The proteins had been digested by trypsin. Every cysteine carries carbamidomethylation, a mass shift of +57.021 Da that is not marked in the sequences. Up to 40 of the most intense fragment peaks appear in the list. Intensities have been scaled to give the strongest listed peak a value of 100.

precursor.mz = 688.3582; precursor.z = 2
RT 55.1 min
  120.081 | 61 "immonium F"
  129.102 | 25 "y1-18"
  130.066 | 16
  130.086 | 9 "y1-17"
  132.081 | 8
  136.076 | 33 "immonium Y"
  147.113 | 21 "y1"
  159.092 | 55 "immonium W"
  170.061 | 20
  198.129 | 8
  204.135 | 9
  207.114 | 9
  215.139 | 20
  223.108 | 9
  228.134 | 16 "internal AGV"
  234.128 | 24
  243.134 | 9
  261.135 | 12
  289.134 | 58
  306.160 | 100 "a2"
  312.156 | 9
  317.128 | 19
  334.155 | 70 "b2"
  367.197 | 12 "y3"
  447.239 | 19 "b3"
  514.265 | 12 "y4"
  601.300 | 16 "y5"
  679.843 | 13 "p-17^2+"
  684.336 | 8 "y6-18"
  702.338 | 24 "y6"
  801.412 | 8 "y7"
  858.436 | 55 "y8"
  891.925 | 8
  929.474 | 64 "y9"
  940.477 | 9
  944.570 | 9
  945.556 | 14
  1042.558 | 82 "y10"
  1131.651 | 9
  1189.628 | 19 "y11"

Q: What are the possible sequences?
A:
1. WFLAGVTSFGYK [99%]

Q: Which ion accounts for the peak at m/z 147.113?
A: Peak m/z 147.113 -> y1: the last residue (K), charge 1+.

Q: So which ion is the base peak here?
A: The annotation at m/z 306.160 is a2, which stands for the first 2 residues (WF), charge 1+, minus CO.

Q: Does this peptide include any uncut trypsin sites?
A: No site was missed.